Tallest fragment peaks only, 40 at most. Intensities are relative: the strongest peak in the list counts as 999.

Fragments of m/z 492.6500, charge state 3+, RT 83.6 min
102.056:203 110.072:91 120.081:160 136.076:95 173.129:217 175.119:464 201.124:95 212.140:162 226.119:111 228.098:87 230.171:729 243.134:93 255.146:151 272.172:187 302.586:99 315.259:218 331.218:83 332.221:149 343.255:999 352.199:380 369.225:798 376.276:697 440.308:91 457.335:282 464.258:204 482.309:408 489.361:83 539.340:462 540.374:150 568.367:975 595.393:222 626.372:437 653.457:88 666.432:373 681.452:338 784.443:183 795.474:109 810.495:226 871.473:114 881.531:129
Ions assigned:
175.119 y1
272.172 y2
369.225 y3
482.309 y4
595.393 y5
666.432 y6
795.474 y7
343.255 b1
440.308 b2
568.367 b3
681.452 b4
810.495 b5
881.531 b6
255.146 y2-NH3
352.199 y3-NH3
315.259 a1
540.374 a3
653.457 a4
226.119 int(PQ)
243.134 int(LE)
102.056 immonium E
230.171 intact tag
Ranked matches:
#1 [TMT6plex]-LPQLEALLPPR (0.90)
Mods: a TMT 6/10/11-plex tag on the N-terminus | Calculated monoisotopic mass: 1474.9074 Da | Bond coverage: 10 of 10 | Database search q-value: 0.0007 | Protein match: DnaJ homolog subfamily A member 4 (Dnaja4, Q9JMC3) | Protein positions: 340-350 | Precursor neutral mass: 1474.928 Da | Residues whose order the peaks leave open: none

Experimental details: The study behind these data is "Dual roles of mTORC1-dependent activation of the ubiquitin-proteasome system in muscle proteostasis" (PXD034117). Sample: Mus musculus. Protein cleavage by trypsin. Note that the instrument was Q Exactive HF.